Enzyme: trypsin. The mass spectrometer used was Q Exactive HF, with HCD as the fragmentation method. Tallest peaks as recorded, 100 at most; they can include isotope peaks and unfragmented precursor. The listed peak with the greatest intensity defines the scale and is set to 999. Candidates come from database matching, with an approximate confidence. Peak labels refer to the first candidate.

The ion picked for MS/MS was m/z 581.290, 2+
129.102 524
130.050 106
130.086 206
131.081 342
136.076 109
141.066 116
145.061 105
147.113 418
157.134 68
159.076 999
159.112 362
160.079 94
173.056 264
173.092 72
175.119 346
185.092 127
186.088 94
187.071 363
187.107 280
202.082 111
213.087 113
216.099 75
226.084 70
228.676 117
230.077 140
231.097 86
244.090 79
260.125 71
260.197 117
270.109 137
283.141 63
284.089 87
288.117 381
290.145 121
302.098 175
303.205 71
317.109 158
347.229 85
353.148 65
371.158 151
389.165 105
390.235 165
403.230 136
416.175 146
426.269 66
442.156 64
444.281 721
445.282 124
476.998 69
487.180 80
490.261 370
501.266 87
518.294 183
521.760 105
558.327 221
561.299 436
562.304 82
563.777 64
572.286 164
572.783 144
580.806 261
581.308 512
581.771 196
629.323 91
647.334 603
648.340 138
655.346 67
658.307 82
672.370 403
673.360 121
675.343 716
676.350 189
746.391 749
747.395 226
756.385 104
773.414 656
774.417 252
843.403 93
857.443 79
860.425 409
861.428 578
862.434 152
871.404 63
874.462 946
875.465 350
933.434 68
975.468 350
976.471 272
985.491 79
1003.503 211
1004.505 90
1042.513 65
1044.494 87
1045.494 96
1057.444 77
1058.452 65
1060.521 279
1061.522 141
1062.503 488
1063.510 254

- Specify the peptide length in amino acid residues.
  Its length is 11 residues.

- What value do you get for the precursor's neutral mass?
  1160.565 Da, which is the difference m/z − 1.00728 multiplied by 2.

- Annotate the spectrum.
  159.076 b2
874.462 y8
444.281 y4
773.414 y7
129.102 y1-H2O
147.113 y1
672.370 y6
288.117 b3
875.465 y8+i
131.081 a2
1060.521 y10
774.417 y7+i
558.327 y5
1003.503 y9
130.086 y1-NH3
572.286 parent-H2O(2+)
371.158 b4-H2O
572.783 parent-H2O(2+)+i
1061.522 y10+i
270.109 b3-H2O
445.282 y4+i
260.197 y2
141.066 b2-H2O
521.760 y10-H2O(2+)
389.165 b4
756.385 y7-NH3
160.079 b2+i
1004.505 y9+i
347.229 y3
985.491 y9-H2O
857.443 y8-NH3
260.125 a3
655.346 y6-NH3
426.269 y4-H2O
1042.513 y10-H2O

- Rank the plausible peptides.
  TGETTNNPSLK
Assignment confidence: very strong, 99%

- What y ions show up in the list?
  y1, y2, y3, y4, y5, y6, y7, y8, y9 and y10.

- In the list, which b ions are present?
  b2, b3 and b4.

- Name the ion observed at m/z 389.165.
  What appears at m/z 389.165 is b4, namely the first 4 residues (TGET), charge 1+.